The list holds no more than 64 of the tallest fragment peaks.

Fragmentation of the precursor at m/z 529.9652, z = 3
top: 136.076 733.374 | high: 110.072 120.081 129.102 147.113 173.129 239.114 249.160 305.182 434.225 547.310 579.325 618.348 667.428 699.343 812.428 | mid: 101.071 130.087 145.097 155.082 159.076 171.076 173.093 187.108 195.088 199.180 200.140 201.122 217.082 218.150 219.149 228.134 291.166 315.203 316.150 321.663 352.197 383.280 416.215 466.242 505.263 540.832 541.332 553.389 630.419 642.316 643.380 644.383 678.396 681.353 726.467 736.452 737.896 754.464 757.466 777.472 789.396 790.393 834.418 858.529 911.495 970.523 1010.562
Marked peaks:
y_1-H2O	129.102
y_1-NH3	130.087
y_1	147.113
a_2	199.180
y_2-H2O	200.140
y_2-NH3	201.122
y_2	218.150
y_3	305.182
b_3	383.280
y_4-H2O	416.215
y_4	434.225
y_5	547.310
b_5	553.389
y_6	618.348
b_6	667.428
y_13++	681.353
a_7	726.467
y_7	733.374
b_7-H2O	736.452
y_14++	737.896
b_7	754.464
y_8	834.418
b_9	970.523
Assignment: LLRLGNSTDALESAK
Confidence: 0.99
PTMs: none; Calculated mass: 1586.8628 Da; Mass error: +6.9 ppm; Bond coverage: 13 of 14; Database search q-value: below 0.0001

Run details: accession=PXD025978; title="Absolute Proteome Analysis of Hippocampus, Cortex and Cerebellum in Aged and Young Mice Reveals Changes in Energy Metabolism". Organism of origin: Mus musculus. For digestion, trypsin was used. Spectra were recorded on Q Exactive HF using HCD fragmentation.